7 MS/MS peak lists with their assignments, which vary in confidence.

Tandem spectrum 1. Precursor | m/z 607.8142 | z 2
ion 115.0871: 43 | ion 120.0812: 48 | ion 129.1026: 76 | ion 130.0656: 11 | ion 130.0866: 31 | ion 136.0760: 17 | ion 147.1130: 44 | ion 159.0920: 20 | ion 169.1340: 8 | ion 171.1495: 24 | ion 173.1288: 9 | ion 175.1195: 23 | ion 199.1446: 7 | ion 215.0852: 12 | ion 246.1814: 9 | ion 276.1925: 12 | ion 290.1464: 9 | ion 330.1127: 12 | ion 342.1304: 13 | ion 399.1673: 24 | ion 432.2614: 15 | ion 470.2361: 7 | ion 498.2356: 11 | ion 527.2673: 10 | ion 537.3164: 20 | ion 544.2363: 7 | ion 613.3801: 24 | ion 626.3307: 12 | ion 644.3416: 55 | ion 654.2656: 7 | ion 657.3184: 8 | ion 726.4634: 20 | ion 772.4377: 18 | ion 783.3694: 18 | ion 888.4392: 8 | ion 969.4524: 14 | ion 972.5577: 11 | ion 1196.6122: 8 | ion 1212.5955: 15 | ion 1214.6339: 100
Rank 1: C(pyrocam)VSLKPDWVK, moderate, 75%; alternatively anything else, very low, 25%
Marked peaks:
ion 115.0871: 43 = ? | ion 120.0812: 48 = ? | ion 129.1026: 76 = y1-H2O | ion 130.0656: 11 = ? | ion 130.0866: 31 = y1-NH3 | ion 136.0760: 17 = ? | ion 147.1130: 44 = y1 | ion 159.0920: 20 = imm. W | ion 169.1340: 8 = ? | ion 171.1495: 24 = ? | ion 173.1288: 9 = ? | ion 175.1195: 23 = ? | ion 199.1446: 7 = ? | ion 215.0852: 12 = a2 | ion 246.1814: 9 = y2 | ion 276.1925: 12 = ? | ion 290.1464: 9 = ? | ion 330.1127: 12 = b3 | ion 342.1304: 13 = ? | ion 399.1673: 24 = internal PDW | ion 432.2614: 15 = y3 | ion 470.2361: 7 = ? | ion 498.2356: 11 = internal PDWV | ion 527.2673: 10 = ? | ion 537.3164: 20 = ? | ion 544.2363: 7 = ? | ion 613.3801: 24 = ? | ion 626.3307: 12 = y5-H2O | ion 644.3416: 55 = y5 | ion 654.2656: 7 = ? | ion 657.3184: 8 = ? | ion 726.4634: 20 = ? | ion 772.4377: 18 = y6 | ion 783.3694: 18 = b7 | ion 888.4392: 8 = ? | ion 969.4524: 14 = b8 | ion 972.5577: 11 = y8 | ion 1196.6122: 8 = ? | ion 1212.5955: 15 = ? | ion 1214.6339: 100 = prec

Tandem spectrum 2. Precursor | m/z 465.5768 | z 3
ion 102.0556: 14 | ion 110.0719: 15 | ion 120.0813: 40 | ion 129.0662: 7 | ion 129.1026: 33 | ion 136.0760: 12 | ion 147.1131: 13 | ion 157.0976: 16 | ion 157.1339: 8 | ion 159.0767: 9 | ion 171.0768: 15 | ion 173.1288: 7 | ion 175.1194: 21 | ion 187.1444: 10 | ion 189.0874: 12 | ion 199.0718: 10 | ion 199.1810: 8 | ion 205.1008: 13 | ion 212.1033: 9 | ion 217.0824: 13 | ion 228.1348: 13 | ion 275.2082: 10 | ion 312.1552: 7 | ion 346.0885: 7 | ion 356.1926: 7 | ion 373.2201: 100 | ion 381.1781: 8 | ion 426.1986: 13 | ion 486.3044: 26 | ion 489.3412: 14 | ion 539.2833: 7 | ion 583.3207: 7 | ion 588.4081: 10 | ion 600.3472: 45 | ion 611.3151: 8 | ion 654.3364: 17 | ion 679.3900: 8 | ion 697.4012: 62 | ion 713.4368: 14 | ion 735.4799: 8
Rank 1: VDDDVAVHIANPK at M+2, low, 50%; alternatively anything else, low, 50%
Marked peaks:
ion 102.0556: 14 = ? | ion 110.0719: 15 = imm. H | ion 120.0813: 40 = ? | ion 129.0662: 7 = ? | ion 129.1026: 33 = y1-H2O | ion 136.0760: 12 = ? | ion 147.1131: 13 = y1 | ion 157.0976: 16 = ? | ion 157.1339: 8 = ? | ion 159.0767: 9 = ? | ion 171.0768: 15 = ? | ion 173.1288: 7 = ? | ion 175.1194: 21 = ? | ion 187.1444: 10 = ? | ion 189.0874: 12 = ? | ion 199.0718: 10 = ? | ion 199.1810: 8 = ? | ion 205.1008: 13 = ? | ion 212.1033: 9 = ? | ion 217.0824: 13 = ? | ion 228.1348: 13 = ? | ion 275.2082: 10 = ? | ion 312.1552: 7 = ? | ion 346.0885: 7 = ? | ion 356.1926: 7 = ? | ion 373.2201: 100 = ? | ion 381.1781: 8 = ? | ion 426.1986: 13 = b8(2+) | ion 486.3044: 26 = ? | ion 489.3412: 14 = ? | ion 539.2833: 7 = ? | ion 583.3207: 7 = ? | ion 588.4081: 10 = ? | ion 600.3472: 45 = ? | ion 611.3151: 8 = ? | ion 654.3364: 17 = ? | ion 679.3900: 8 = y6 | ion 697.4012: 62 = ? | ion 713.4368: 14 = ? | ion 735.4799: 8 = ?

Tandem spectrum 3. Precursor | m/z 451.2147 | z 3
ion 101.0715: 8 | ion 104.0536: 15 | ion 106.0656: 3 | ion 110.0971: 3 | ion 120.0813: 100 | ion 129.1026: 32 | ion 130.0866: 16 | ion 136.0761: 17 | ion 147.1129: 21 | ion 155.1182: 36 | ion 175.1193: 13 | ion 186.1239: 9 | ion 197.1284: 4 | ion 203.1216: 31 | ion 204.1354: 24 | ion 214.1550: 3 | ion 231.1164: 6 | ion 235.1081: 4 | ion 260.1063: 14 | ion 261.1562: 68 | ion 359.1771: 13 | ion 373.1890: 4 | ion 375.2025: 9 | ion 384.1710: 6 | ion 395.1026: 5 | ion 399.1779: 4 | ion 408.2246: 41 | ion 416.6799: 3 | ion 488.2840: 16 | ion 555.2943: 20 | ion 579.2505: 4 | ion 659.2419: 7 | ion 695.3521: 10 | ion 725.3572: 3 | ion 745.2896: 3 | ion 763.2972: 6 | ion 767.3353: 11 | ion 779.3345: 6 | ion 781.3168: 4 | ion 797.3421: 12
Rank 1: VMQLVSDFFGGK with an aluminium ion in place of three protons (+23.958 Da) (unlocalised), high, 90%
Marked peaks:
ion 101.0715: 8 = imm. Q | ion 104.0536: 15 = imm. M | ion 106.0656: 3 = ? | ion 110.0971: 3 = ? | ion 120.0813: 100 = imm. F | ion 129.1026: 32 = y1-H2O | ion 130.0866: 16 = y1-NH3 | ion 136.0761: 17 = ? | ion 147.1129: 21 = y1 | ion 155.1182: 36 = ? | ion 175.1193: 13 = ? | ion 186.1239: 9 = y2-H2O | ion 197.1284: 4 = ? | ion 203.1216: 31 = a2 | ion 204.1354: 24 = y2 | ion 214.1550: 3 = ? | ion 231.1164: 6 = b2 | ion 235.1081: 4 = ? | ion 260.1063: 14 = internal MQ | ion 261.1562: 68 = y3 | ion 359.1771: 13 = b3 | ion 373.1890: 4 = internal MQL | ion 375.2025: 9 = ? | ion 384.1710: 6 = ? | ion 395.1026: 5 = ? | ion 399.1779: 4 = ? | ion 408.2246: 41 = y4 | ion 416.6799: 3 = ? | ion 488.2840: 16 = ? | ion 555.2943: 20 = y5 | ion 579.2505: 4 = ? | ion 659.2419: 7 = ? | ion 695.3521: 10 = ? | ion 725.3572: 3 = ? | ion 745.2896: 3 = ? | ion 763.2972: 6 = y7-H2O | ion 767.3353: 11 = ? | ion 779.3345: 6 = b7-H2O | ion 781.3168: 4 = y7 | ion 797.3421: 12 = b7

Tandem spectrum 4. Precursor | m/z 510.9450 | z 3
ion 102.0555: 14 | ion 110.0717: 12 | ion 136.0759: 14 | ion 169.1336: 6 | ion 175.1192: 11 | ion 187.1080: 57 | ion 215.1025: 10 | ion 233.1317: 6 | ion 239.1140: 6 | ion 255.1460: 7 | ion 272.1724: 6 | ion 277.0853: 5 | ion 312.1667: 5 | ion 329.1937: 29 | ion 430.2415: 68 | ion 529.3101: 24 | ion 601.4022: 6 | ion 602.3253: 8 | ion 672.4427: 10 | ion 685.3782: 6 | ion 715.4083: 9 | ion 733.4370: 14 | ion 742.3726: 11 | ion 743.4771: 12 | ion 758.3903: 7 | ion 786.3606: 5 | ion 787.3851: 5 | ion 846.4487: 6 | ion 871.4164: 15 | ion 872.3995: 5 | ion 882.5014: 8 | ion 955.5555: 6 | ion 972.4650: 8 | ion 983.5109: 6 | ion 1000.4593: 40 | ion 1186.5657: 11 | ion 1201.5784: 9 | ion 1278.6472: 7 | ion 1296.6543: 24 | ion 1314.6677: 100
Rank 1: DVLRKEEEVTGPR at M+3, very high, 99%
Cleavages seen: 6 of 12; Protein: Microtubule-associated protein, putative (Tb10.406.0650, Q389U9); Position in protein: 311-323
Marked peaks:
ion 102.0555: 14 = imm. E | ion 110.0717: 12 = ? | ion 136.0759: 14 = ? | ion 169.1336: 6 = ? | ion 175.1192: 11 = y1 | ion 187.1080: 57 = a2 | ion 215.1025: 10 = b2 | ion 233.1317: 6 = ? | ion 239.1140: 6 = ? | ion 255.1460: 7 = y2-NH3 | ion 272.1724: 6 = y2 | ion 277.0853: 5 = ? | ion 312.1667: 5 = y3-NH3 | ion 329.1937: 29 = y3 | ion 430.2415: 68 = y4 | ion 529.3101: 24 = y5 | ion 601.4022: 6 = ? | ion 602.3253: 8 = ? | ion 672.4427: 10 = ? | ion 685.3782: 6 = ? | ion 715.4083: 9 = ? | ion 733.4370: 14 = ? | ion 742.3726: 11 = ? | ion 743.4771: 12 = ? | ion 758.3903: 7 = ? | ion 786.3606: 5 = ? | ion 787.3851: 5 = ? | ion 846.4487: 6 = ? | ion 871.4164: 15 = ? | ion 872.3995: 5 = ? | ion 882.5014: 8 = ? | ion 955.5555: 6 = ? | ion 972.4650: 8 = ? | ion 983.5109: 6 = ? | ion 1000.4593: 40 = ? | ion 1186.5657: 11 = ? | ion 1201.5784: 9 = ? | ion 1278.6472: 7 = ? | ion 1296.6543: 24 = ? | ion 1314.6677: 100 = ?

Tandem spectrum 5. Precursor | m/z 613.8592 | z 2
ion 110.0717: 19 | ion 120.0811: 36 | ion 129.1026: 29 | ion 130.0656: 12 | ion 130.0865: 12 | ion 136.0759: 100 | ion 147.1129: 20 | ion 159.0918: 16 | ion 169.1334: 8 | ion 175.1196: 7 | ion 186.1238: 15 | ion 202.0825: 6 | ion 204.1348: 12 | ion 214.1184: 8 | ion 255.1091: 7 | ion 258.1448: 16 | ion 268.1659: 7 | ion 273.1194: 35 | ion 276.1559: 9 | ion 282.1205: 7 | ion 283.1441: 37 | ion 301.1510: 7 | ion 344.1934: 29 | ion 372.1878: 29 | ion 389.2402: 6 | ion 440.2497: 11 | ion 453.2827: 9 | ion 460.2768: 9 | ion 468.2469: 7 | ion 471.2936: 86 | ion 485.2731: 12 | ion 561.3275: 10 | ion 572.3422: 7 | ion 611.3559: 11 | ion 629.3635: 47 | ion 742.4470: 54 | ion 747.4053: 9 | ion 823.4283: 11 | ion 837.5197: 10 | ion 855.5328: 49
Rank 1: ASNVLIGTPGIGK, very high, 99%
Mass error: +0.7 ppm; Cleavages seen: 8 of 12
Marked peaks:
ion 110.0717: 19 = ? | ion 120.0811: 36 = ? | ion 129.1026: 29 = y1-H2O | ion 130.0656: 12 = ? | ion 130.0865: 12 = y1-NH3 | ion 136.0759: 100 = ? | ion 147.1129: 20 = y1 | ion 159.0918: 16 = ? | ion 169.1334: 8 = ? | ion 175.1196: 7 = ? | ion 186.1238: 15 = y2-H2O | ion 202.0825: 6 = internal SN | ion 204.1348: 12 = y2 | ion 214.1184: 8 = internal NV | ion 255.1091: 7 = b3-H2O | ion 258.1448: 16 = ? | ion 268.1659: 7 = internal PGI | ion 273.1194: 35 = b3 | ion 276.1559: 9 = ? | ion 282.1205: 7 = ? | ion 283.1441: 37 = ? | ion 301.1510: 7 = internal SNV | ion 344.1934: 29 = a4 | ion 372.1878: 29 = b4 | ion 389.2402: 6 = ? | ion 440.2497: 11 = ? | ion 453.2827: 9 = ? | ion 460.2768: 9 = ? | ion 468.2469: 7 = b5-NH3 | ion 471.2936: 86 = y5 | ion 485.2731: 12 = b5 | ion 561.3275: 10 = ? | ion 572.3422: 7 = y6 | ion 611.3559: 11 = y7-H2O | ion 629.3635: 47 = y7 | ion 742.4470: 54 = y8 | ion 747.4053: 9 = ? | ion 823.4283: 11 = ? | ion 837.5197: 10 = y9-H2O | ion 855.5328: 49 = y9

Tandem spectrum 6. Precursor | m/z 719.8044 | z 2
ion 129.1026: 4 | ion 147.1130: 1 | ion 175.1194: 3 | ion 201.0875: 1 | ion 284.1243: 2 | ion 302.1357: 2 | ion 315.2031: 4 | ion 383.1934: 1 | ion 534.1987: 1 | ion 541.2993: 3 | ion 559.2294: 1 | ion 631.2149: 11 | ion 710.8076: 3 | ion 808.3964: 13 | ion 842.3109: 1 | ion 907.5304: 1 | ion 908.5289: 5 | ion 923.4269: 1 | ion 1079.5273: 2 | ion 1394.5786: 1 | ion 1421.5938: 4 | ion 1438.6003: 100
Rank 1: C(pyrocam)SERDPNFTSSR, low, 40%; alternatively anything else, low, 60%
Marked peaks:
ion 129.1026: 4 = ? | ion 147.1130: 1 = ? | ion 175.1194: 3 = y1 | ion 201.0875: 1 = ? | ion 284.1243: 2 = ? | ion 302.1357: 2 = ? | ion 315.2031: 4 = ? | ion 383.1934: 1 = ? | ion 534.1987: 1 = ? | ion 541.2993: 3 = ? | ion 559.2294: 1 = ? | ion 631.2149: 11 = b5 | ion 710.8076: 3 = prec-H2O(2+) | ion 808.3964: 13 = y7 | ion 842.3109: 1 = b7 | ion 907.5304: 1 = ? | ion 908.5289: 5 = ? | ion 923.4269: 1 = y8 | ion 1079.5273: 2 = y9 | ion 1394.5786: 1 = ? | ion 1421.5938: 4 = ? | ion 1438.6003: 100 = prec

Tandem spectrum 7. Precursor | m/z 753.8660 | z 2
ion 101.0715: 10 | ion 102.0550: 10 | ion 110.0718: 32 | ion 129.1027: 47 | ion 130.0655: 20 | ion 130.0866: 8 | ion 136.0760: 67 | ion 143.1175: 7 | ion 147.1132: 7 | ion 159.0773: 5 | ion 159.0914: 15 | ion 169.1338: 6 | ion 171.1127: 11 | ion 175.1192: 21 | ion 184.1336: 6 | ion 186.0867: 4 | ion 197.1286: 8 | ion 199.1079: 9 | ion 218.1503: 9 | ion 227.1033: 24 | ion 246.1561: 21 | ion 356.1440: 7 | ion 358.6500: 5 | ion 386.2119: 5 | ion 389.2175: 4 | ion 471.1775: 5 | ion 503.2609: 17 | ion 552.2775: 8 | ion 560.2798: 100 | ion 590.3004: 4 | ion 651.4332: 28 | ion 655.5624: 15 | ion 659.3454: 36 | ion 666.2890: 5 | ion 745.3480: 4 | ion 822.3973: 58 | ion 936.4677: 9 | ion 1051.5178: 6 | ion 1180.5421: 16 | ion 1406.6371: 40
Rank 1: VPEEDLAAEYGGQK at M+1, high, 90%
Cleavages seen: 8 of 13; Protein: Uncharacterized protein (Tb07.27M11.240, Q57WU0); Position in protein: 68-81
Marked peaks:
ion 101.0715: 10 = imm. Q | ion 102.0550: 10 = imm. E | ion 110.0718: 32 = ? | ion 129.1027: 47 = y1-H2O | ion 130.0655: 20 = ? | ion 130.0866: 8 = y1-NH3 | ion 136.0760: 67 = imm. Y | ion 143.1175: 7 = ? | ion 147.1132: 7 = y1 | ion 159.0773: 5 = ? | ion 159.0914: 15 = ? | ion 169.1338: 6 = a2 | ion 171.1127: 11 = ? | ion 175.1192: 21 = ? | ion 184.1336: 6 = ? | ion 186.0867: 4 = ? | ion 197.1286: 8 = b2 | ion 199.1079: 9 = ? | ion 218.1503: 9 = ? | ion 227.1033: 24 = ? | ion 246.1561: 21 = ? | ion 356.1440: 7 = internal PEE | ion 358.6500: 5 = ? | ion 386.2119: 5 = ? | ion 389.2175: 4 = y4 | ion 471.1775: 5 = ? | ion 503.2609: 17 = ? | ion 552.2775: 8 = y5 | ion 560.2798: 100 = ? | ion 590.3004: 4 = ? | ion 651.4332: 28 = ? | ion 655.5624: 15 = ? | ion 659.3454: 36 = ? | ion 666.2890: 5 = ? | ion 745.3480: 4 = ? | ion 822.3973: 58 = ? | ion 936.4677: 9 = y9 | ion 1051.5178: 6 = y10 | ion 1180.5421: 16 = y11 | ion 1406.6371: 40 = y13

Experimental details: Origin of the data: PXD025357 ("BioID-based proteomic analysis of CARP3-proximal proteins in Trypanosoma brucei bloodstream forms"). This sample is of Trypanosoma brucei origin. enzyme=trypsin. Spectra were acquired on Q Exactive. Fragments with a clear isotope pattern were recalculated as singly charged ions.